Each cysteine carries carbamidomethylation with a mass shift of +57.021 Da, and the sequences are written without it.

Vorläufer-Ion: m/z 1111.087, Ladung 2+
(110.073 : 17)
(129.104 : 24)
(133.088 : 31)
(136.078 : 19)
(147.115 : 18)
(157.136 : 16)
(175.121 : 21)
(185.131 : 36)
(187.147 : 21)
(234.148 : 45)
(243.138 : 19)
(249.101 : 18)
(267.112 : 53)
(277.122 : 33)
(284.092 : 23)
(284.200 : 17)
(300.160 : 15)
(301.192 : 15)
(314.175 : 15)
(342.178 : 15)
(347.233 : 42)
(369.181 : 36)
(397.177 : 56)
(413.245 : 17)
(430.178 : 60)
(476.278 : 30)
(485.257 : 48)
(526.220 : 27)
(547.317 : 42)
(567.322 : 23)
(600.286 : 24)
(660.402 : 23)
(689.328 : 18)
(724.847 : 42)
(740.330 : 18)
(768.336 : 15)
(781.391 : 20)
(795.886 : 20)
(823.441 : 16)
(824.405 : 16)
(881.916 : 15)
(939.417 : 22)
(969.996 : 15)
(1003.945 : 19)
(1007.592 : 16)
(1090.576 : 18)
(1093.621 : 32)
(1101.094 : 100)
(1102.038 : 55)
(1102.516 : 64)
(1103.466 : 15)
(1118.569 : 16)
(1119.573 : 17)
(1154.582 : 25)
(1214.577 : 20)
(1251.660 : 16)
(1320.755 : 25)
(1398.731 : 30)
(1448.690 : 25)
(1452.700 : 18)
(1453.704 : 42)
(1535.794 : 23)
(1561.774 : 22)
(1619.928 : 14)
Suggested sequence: AIVEATTHFEDYALLAELSK
Estimated confidence: very strong, 99%
PTMs: none
Calculated mass: 2220.1314 Da
Backbone bonds with an ion: 15 of 19
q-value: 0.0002
Protein match: Pyridoxal 5'-phosphate synthase subunit PdxS (pdxS, A0AAW9K287)
Organism: Carnobacterium maltaromaticum
Neutral mass: 2220.159 Da
Fragment assignments: 110.073 immonium H | 129.104 y1-H2O | 136.078 immonium Y | 147.115 y1 | 157.136 a2 | 185.131 b2 | 234.148 y2 | 284.200 b3 | 300.160 int VEA | 314.175 int LAE | 347.233 y3 | 413.245 b4 | 476.278 y4 | 547.317 y5 | 567.322 b6-H2O | 660.402 y6 | 689.328 b12++ | 724.847 b13++ | 781.391 b14++ | 823.441 b8 | 1007.592 y9 | 1214.577 b11 | 1251.660 y11 | 1398.731 y12 | 1448.690 b13 | 1535.794 y13 | 1561.774 b14
Apparently also in the isolation window: TLEDDGHGNYYEIIDYFR/2 at m/z 1110.51, with 175.121 y1 | 485.257 y3 | 600.286 y4 | 1118.569 y8 | 1452.700 y11

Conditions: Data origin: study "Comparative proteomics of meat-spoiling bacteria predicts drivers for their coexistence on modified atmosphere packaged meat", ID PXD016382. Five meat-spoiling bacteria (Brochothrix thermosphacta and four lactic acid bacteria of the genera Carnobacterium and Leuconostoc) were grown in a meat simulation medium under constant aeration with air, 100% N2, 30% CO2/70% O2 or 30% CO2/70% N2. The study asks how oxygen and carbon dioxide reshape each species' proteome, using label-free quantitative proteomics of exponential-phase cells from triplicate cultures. Conditions of this sample: material: bacterial cells; medium: meat simulation medium; time: exponential growth phase. The proteins underwent trypsin digestion. Instrument used: Q Exactive HF-X. Fragmentation used: HCD.